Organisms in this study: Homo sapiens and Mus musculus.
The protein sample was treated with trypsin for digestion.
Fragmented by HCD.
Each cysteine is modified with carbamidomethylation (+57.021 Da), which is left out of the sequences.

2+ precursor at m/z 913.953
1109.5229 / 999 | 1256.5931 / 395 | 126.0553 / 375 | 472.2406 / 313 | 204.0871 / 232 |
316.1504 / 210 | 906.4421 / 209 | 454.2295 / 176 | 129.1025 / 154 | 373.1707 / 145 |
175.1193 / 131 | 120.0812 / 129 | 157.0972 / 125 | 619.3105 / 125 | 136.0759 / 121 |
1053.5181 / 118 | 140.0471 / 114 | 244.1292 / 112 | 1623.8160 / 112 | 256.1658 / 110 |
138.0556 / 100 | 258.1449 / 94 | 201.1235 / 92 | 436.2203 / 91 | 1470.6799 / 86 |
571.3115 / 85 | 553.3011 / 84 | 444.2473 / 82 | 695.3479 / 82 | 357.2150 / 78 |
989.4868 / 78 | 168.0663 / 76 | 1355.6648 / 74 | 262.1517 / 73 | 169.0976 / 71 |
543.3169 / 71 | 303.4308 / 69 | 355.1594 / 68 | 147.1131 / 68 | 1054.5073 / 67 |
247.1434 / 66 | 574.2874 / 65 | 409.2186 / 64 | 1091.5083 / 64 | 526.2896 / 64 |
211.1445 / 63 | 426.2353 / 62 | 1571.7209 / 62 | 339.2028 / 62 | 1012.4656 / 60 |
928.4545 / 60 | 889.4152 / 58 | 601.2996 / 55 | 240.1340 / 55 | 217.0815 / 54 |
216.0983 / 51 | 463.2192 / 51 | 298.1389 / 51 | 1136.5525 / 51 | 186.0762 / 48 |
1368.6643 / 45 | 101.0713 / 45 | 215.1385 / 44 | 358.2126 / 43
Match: VGVTDVFPN[HexNAc]GTQFSR
Conf.: strong, 90%
Runners-up: none close
PTMs: an N-acetylhexosamine on N9; Chemical formula: C80H123N21O28; Theoretical neutral mass: 1825.8846 Da; Share of listed intensity explained: 60%; Backbone bonds with an ion: 11 of 14; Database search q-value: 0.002; Protein match: Meprin A subunit beta (Mep1b, Q61847); Position in protein: 540-554; Protein's organism: Mus musculus; Neutral mass: 1825.891 Da; Order not fixed by the main ion series: V1-G2, G10-Q12
Matched peaks: 101.0713 = imm Q | 120.0812 = imm F | 129.1025 = a2 | 157.0972 = b2 | 175.1193 = y1 | 201.1235 = int VT | 217.0815 = int TD | 240.1340 = int GVT-H2O | 247.1434 = int VF | 256.1658 = b3 | 258.1449 = int GVT | 262.1517 = y2 | 298.1389 = int VTD-H2O | 316.1504 = int VTD | 339.2028 = b4-H2O | 357.2150 = b4 | 373.1707 = int GVTD | 409.2186 = y3 | 444.2473 = a5 | 454.2295 = b5-H2O | 463.2192 = int TDVF | 472.2406 = b5 | 543.3169 = a6 | 553.3011 = b6-H2O | 571.3115 = b6 | 695.3479 = y6 | 1012.4656 = y7 | 1091.5083 = y8-H2O | 1109.5229 = y8 | 1256.5931 = y9 | 1355.6648 = y10 | 1470.6799 = y11 | 1571.7209 = y12